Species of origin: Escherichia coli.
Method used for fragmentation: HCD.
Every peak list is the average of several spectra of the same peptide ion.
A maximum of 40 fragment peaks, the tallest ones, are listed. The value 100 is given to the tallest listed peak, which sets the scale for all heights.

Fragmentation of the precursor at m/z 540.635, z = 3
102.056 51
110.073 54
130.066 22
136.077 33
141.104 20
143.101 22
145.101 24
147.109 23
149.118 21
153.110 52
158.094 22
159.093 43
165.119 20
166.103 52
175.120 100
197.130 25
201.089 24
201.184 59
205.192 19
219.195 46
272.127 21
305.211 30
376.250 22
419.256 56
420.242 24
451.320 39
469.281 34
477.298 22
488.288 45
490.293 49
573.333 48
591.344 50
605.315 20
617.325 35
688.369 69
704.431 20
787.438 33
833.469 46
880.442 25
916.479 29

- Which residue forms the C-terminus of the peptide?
  That is arginine (R).

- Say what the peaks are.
  y1 +R = 175.120 | y4 +ALE = 488.288 | y5 +E = 617.325 | y6 +A = 688.369 | y7 +V = 787.438 | y8 +E = 916.479 | b1 +(itraq8)-N = 419.256 | b2 +A = 490.293 | b3 +T = 591.344 | b4 +L = 704.431 | b5 +E = 833.469 | y1-NH3 = 158.094 | b3-H2O = 573.333 | internal AE = 201.089 | internal AEA = 272.127 | immonium E = 102.056 | whole tag = 305.211

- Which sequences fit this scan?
  (itraq8)-NATLEVAEALER [very high, 99%]

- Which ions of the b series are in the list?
  b1, b2, b3, b4 and b5.